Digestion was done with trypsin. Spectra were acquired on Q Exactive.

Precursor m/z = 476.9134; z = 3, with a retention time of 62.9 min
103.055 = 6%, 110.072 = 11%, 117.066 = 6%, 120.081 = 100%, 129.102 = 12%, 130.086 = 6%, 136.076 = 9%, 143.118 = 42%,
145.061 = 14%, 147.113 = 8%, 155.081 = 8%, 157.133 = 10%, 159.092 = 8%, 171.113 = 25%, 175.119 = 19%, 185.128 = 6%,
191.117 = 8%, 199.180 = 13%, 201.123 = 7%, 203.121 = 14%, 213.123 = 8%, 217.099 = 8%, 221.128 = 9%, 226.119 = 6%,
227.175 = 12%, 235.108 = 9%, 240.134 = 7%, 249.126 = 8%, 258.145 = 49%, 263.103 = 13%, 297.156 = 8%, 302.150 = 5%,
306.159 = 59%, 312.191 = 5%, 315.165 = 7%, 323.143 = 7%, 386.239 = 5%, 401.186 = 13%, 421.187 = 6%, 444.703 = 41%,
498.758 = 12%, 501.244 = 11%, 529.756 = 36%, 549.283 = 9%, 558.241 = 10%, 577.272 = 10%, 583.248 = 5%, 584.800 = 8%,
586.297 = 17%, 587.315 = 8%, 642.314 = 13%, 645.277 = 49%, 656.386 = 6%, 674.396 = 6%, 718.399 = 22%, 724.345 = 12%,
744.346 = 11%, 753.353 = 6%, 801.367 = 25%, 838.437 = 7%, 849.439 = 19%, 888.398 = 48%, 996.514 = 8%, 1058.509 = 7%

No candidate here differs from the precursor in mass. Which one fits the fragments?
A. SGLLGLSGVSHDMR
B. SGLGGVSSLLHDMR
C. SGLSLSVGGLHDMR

Option A.

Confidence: almost certain
Peaks accounted for: 306.159 -> y2 | 645.277 -> y5 | 258.145 -> b3 | 888.398 -> y8 | 143.118 -> int GL-CO | 444.703 -> y8++ | 529.756 -> y10++ | 801.367 -> y7 | 171.113 -> int GL | 175.119 -> y1 | 586.297 -> y11++ | 145.061 -> b2 | 401.186 -> y7++ | 199.180 -> int LL-CO | 227.175 -> int LL | 110.072 -> imm. H | 501.244 -> y9++ | 744.346 -> y6 | 558.241 -> y4 | 201.123 -> int LS | 1058.509 -> y10 | 323.143 -> y5++ | 240.134 -> b3-H2O | 315.165 -> int GLSG | 421.187 -> y3 | 117.066 -> a2